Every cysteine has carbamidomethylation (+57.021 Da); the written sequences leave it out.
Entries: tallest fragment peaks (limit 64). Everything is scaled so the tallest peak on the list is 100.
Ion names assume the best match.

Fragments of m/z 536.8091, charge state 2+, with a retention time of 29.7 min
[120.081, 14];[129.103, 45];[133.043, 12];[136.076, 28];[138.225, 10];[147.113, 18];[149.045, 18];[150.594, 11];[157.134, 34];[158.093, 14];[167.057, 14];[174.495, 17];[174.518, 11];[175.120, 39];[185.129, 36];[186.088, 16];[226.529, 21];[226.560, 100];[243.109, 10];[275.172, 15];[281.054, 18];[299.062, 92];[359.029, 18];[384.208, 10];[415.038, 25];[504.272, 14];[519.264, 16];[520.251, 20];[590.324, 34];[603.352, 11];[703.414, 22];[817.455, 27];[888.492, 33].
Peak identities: 175.120 [y1 +R], 590.324 [y5], 703.414 [y6 +L], 817.455 [y7 +N], 888.492 [y8 +A], 185.129 [b2 +LA], 158.093 [y1-NH3], 157.134 [a2]
Interpretation: LAANLTSQVR
Probability correct: 99%
Modified residues: none; Chemical formula: C45H81N15O15; Precursor error: -0.0 ppm; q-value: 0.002; Protein match: histidine kinase (FOMPIDRAFT_50286, S8F535); Neutral mass: 1071.604 Da; Order taken from the database: L1-A2, T6-V9

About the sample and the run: The sample under study is from Fomitopsis pinicola. Peptides were generated by digestion with trypsin. Measured on Orbitrap Exploris 480.